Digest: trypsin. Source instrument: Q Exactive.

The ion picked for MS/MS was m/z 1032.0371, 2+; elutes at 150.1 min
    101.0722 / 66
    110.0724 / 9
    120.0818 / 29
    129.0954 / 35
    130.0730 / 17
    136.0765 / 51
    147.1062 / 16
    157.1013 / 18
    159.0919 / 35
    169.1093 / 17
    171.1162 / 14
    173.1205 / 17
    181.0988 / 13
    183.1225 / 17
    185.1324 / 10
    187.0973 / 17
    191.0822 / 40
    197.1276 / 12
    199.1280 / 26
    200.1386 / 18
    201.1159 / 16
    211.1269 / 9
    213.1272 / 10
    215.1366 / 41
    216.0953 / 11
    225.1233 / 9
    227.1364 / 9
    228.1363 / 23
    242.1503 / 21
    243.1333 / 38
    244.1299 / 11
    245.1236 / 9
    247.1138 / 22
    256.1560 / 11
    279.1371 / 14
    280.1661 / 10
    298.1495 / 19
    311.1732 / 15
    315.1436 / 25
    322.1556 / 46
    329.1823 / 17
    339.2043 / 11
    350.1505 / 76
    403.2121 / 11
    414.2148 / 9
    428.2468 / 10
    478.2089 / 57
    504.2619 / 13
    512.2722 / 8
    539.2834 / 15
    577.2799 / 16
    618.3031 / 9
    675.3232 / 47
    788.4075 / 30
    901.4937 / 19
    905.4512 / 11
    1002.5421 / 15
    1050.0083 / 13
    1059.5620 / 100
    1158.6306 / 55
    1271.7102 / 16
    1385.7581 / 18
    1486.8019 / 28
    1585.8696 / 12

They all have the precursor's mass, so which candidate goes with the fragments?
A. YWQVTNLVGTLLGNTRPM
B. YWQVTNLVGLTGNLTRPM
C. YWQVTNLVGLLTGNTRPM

The peptide is YWQVTNLVGTLLGNTRPM (A).

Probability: 99%
Marked peaks: 247.1138 y2, 403.2121 y3, 504.2619 y4, 618.3031 y5, 675.3232 y6, 788.4075 y7, 901.4937 y8, 1002.5421 y9, 1059.5620 y10, 1158.6306 y11, 1271.7102 y12, 1385.7581 y13, 1486.8019 y14, 1585.8696 y15, 350.1505 b2, 478.2089 b3, 577.2799 b4, 905.4512 b7, 322.1556 a2, 200.1386 int(QV-CO), 228.1363 int(QV), 311.1732 int(QVT-H2O), 315.1436 int(WQ), 329.1823 int(QVT), 414.2148 int(WQV), 101.0722 Q immonium, 136.0765 Y immonium, 159.0919 W immonium